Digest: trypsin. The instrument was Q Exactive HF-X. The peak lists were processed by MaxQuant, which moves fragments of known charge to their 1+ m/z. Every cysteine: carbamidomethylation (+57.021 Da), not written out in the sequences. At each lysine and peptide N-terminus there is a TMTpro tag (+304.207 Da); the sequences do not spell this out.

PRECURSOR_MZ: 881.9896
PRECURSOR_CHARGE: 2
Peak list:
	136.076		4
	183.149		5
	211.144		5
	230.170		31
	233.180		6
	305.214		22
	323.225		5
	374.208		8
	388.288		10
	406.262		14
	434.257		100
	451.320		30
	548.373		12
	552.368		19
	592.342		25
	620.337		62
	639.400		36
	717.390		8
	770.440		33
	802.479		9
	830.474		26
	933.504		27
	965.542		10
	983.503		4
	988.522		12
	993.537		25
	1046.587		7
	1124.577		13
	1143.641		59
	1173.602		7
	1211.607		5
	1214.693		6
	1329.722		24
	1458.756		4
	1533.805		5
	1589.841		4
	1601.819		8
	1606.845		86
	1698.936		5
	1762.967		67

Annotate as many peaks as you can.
[(136.08, "imm(Y)"), (183.15, "internal PL-CO"), (211.14, "internal PL"), (305.21, "cleaved tag"), (374.21, "internal PLY"), (406.26, "a1"), (434.26, "b1"), (451.32, "y1"), (552.37, "y2"), (592.34, "a2"), (620.34, "b2"), (639.40, "y3"), (717.39, "b3"), (770.44, "y4"), (802.48, "a4"), (830.47, "b4"), (933.50, "y5"), (965.54, "a5"), (993.54, "b5"), (1046.59, "y6"), (1124.58, "b6"), (1143.64, "y7"), (1211.61, "b7"), (1329.72, "y8"), (1762.97, "precursor")]

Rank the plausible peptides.
EWPLYMSTK, near certain, 99%

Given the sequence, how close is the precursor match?
Compared with the calculated m/z (881.9883), the error amounts to +1.5 ppm.

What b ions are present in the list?
b1, b2, b3, b4, b5, b6 and b7.

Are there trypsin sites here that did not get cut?
Missed sites: 0.